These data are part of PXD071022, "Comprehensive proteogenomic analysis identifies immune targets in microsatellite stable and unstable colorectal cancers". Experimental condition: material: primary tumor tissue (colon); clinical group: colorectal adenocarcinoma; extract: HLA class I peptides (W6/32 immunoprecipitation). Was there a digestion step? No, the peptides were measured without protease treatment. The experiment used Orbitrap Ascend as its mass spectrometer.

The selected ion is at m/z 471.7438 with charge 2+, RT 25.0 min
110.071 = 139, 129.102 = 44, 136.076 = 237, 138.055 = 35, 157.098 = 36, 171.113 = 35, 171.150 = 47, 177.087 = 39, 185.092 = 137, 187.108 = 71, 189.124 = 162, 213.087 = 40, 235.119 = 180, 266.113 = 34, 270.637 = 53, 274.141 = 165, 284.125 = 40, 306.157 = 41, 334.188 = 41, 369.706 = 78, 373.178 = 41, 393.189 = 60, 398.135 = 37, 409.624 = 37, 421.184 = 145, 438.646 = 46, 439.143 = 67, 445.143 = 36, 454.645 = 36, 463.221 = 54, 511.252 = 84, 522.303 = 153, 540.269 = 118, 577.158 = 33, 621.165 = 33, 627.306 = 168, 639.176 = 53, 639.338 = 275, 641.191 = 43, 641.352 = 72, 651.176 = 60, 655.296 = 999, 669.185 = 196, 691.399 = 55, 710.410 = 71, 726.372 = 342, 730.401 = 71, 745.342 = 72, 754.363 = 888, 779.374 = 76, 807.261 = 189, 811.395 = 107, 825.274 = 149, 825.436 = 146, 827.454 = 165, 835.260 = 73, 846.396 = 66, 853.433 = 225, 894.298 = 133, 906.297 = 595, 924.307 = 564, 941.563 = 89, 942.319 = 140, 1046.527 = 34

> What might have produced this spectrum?
DPAHPHVVA (very high, 99%)

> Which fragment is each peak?
Imm-H 110.071, y2-18 171.113, a2 185.092, y2 189.124, b2 213.087, b3-18 266.113, b3 284.125, internal-PAH 306.157, internal-PHV 334.188, a4 393.189, b4 421.184, y5 522.303, internal-PAHPH 540.269, internal-PAHPHV 639.338, b6 655.296, a7 726.372, y7 730.401, b7 754.363, a8 825.436, y8 827.454, b8 853.433

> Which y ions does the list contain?
y2, y5, y7 and y8.

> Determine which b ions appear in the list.
b2, b3, b4, b6, b7 and b8.

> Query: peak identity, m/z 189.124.
Peak at m/z 189.124, assigned y2: the last 2 residues (VA), charge 1+.